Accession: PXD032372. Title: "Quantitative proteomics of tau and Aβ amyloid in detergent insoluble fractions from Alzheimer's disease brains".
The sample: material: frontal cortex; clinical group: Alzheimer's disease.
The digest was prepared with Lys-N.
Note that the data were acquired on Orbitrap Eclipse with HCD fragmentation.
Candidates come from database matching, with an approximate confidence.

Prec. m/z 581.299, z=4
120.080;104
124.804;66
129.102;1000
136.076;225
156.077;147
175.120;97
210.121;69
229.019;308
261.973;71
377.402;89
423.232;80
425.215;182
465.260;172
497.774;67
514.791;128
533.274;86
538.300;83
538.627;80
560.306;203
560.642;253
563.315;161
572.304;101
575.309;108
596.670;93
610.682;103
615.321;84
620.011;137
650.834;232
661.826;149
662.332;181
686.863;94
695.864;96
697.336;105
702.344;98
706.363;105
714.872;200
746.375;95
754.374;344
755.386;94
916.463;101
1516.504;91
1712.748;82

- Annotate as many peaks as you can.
  175.12: y1+ +R, 425.22: y3+ +SY, 538.30: y4+ +I, 916.46: y7+ +YNT, 661.83: y10++ +YSR, 697.34: y11++ +A, 754.37: y12++ +N, 129.10: b2++ +KK, 465.26: b8++, 662.33: b17+++, 136.08: imm(Y)

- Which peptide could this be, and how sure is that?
  KKSDISRNAYSRYNTISYR (prob. 90%)

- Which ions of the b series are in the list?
  b2, b8 and b17.